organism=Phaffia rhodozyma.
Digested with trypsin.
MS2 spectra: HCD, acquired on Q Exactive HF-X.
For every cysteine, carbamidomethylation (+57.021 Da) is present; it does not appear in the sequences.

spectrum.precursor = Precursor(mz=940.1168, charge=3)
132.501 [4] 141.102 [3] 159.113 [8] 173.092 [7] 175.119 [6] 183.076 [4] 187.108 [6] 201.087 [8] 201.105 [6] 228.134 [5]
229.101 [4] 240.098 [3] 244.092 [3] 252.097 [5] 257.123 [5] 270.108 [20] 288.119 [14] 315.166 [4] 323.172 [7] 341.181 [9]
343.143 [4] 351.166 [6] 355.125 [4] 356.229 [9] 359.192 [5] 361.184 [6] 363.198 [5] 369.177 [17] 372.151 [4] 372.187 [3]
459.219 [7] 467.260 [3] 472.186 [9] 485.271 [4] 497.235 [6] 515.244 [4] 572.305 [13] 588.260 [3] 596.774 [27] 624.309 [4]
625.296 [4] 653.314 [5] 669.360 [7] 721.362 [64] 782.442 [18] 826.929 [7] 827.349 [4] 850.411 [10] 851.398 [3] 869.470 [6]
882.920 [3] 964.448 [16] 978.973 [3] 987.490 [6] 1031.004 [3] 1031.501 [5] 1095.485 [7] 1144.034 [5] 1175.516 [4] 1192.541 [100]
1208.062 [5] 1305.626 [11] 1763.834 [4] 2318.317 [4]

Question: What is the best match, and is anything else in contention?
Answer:
1. EASVQQDSPLSEK[GG]LPMNEPGGFSTR 0.99

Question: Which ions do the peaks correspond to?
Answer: 175.119 is y1+, 363.198 is y3+, 624.309 is y6+, 721.362 is y7+, 361.184 is y7++, 850.411 is y8+, 964.448 is y9+, 1095.485 is y10+, 1192.541 is y11+, 596.774 is y11++, 1305.626 is y12+, 653.314 is y12++, 1763.834 is y15+, 987.490 is y17++, 1031.004 is y18++, 201.087 is b2+, 288.119 is b3+, 515.244 is b5+, 1175.516 is y11-NH3+, 588.260 is y11-NH3++, 978.973 is y17-NH3++, 1144.034 is y20-NH3++, 1208.062 is y21-NH3++, 183.076 is b2-H2O+, 270.108 is b3-H2O+, 369.177 is b4-H2O+, 497.235 is b5-H2O+, 625.296 is b6-H2O+, 827.349 is b8-H2O+, 173.092 is a2+, 159.113 is internal SV-CO, 187.108 is internal SV, 201.105 is internal PM-CO, 228.134 is internal VQ, 229.101 is internal PM, 244.092 is internal QD, 257.123 is internal QQ, 315.166 is internal SVQ, 343.143 is internal PMN, 356.229 is internal K[GG]L, 372.151 is internal QQD, 372.187 is internal EK[GG], 459.219 is internal SEK[GG], 467.260 is internal EK[GG]L-H2O, 472.186 is internal PMNE, 485.271 is internal EK[GG]L, 572.305 is internal LSEK[GG], 669.360 is internal PLSEK[GG], 782.442 is internal PLSEK[GG]L, 1031.501 is y18++ isotope

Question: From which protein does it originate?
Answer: Mg2 transporter protein, CorA-like/Zinc transport protein ZntB (A0A0F7SPQ6), residues 305 to 329.

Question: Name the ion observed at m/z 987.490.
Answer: You are looking at y17++ at m/z 987.490, which corresponds to the last 17 residues (PLSEKLPMNEPGGFSTR), charge 2+.

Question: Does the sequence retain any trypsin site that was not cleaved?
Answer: None.